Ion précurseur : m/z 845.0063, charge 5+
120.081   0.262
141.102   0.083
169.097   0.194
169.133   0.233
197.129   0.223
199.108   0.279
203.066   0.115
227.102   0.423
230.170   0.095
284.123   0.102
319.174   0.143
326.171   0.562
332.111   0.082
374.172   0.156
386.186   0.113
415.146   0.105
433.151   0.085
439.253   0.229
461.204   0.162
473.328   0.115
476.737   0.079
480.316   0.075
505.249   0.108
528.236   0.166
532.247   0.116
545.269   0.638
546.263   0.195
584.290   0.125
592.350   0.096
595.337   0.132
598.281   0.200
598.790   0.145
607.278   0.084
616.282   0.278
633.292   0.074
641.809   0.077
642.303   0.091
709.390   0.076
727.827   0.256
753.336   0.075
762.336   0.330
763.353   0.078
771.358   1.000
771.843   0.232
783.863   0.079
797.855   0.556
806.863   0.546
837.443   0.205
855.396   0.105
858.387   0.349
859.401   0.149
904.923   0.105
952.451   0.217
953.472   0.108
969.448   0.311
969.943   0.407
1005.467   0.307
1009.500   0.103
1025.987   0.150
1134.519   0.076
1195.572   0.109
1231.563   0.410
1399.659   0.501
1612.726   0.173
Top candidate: (tmt)-LHDNQN(deam)GWSGDSAPVELILSDETLPAPEFSPEPESGR
Probability: 98%
Calculated mass: 4220.0025 Da
Precursor mass error: -1.7 ppm
Explained intensity: 86%
Cleavages seen: 22 of 36
Protein match: Alpha-1B-glycoprotein (A1BG, P04217)
Location: 283-319
Organism: Homo sapiens
Peak annotations:
120.081  Imm-F
141.102  AP-28 internal
169.097  AP internal
169.133  PV-28 internal
197.129  PV internal
199.108  PE-28 internal
203.066  DS internal
227.102  PE internal
230.170  intact tag
319.174  y3
326.171  PVE internal
332.111  SDE internal
374.172  PEF internal
386.186  y7(2+)
439.253  PVEL internal
461.204  PEFS internal
476.737  b6(2+)
480.316  b2
505.249  b7(2+)
528.236  y5-17
545.269  y5
595.337  b3
598.281  b8(2+)
607.278  y11-18(2+)
616.282  y11(2+)
633.292  b9-17(2+)
641.809  b9(2+)
709.390  b4
727.827  b11(2+)
762.336  b12-18(2+)
771.358  y7
797.855  b13-18(2+)
806.863  b13(2+)
837.443  b5
855.396  b14(2+)
858.387  y8
904.923  b15(2+)
952.451  b6
969.448  b16(2+)
969.943  b16(2+) M+1
1005.467  y9
1009.500  b7
1025.987  b17(2+)
1134.519  y10
1195.572  b8
1231.563  y11
1399.659  y13
1612.726  b13

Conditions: The sample was obtained from Homo sapiens. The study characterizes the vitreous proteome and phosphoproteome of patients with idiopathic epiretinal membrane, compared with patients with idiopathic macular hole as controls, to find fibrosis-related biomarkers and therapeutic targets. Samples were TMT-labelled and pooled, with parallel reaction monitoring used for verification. Sample details: material: vitreous humor. Protease used: trypsin. Instrument = Orbitrap Exploris 480; fragmentation = HCD.